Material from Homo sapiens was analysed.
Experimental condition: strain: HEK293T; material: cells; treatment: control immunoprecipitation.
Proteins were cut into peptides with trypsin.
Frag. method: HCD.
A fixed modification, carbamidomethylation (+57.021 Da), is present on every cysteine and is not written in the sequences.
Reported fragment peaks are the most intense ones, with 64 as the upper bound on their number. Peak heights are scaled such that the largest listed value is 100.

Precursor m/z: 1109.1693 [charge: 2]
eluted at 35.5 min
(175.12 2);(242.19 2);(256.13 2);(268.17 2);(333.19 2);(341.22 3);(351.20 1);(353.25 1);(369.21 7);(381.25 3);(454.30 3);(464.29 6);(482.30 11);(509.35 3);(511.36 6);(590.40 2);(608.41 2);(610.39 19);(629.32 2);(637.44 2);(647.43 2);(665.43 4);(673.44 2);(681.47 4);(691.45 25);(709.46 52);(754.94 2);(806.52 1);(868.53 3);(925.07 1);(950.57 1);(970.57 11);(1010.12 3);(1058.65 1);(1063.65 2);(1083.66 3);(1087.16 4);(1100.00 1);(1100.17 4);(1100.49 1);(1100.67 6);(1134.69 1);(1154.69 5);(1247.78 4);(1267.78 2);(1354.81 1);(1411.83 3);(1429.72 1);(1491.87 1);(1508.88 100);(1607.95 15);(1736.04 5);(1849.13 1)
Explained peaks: 175.12 y1, 242.19 int. LK, 256.13 b3, 268.17 int. PGL, 333.19 y3, 341.22 a4, 351.20 b4-18, 369.21 b4, 381.25 int. PGLL, 454.30 a5, 464.29 b5-18, 482.30 b5, 509.35 int. PGLLK, 608.41 int. PGLLKV, 610.39 b6, 681.47 a7, 691.45 b7-18, 709.46 b7, 754.94 y15^2, 806.52 b8, 868.53 y17^2, 925.07 y18^2, 950.57 b10, 970.57 y9, 1010.12 y20^2, 1058.65 y21^2, 1063.65 b11, 1083.66 y10, 1100.17 p-18^2, 1100.67 p-18^2 iso1, 1134.69 b12, 1154.69 y11, 1247.78 b13, 1267.78 y12, 1354.81 y13, 1411.83 y14, 1491.87 y15-17, 1508.88 y15, 1607.95 y16, 1736.04 y17, 1849.13 y18
Possible identities:
1) TPGLLKVPGSIALPVQTLVSAR	firm
Theoretical neutral mass: 2216.3256 Da
Error: -0.7 ppm
Bond coverage: 15 of 21
Protein: Transcription initiation factor TFIID subunit 6 (TAF6, P49848)
Residues: 503-524
Order not fixed by the main ion series: P14-V19, S20-A21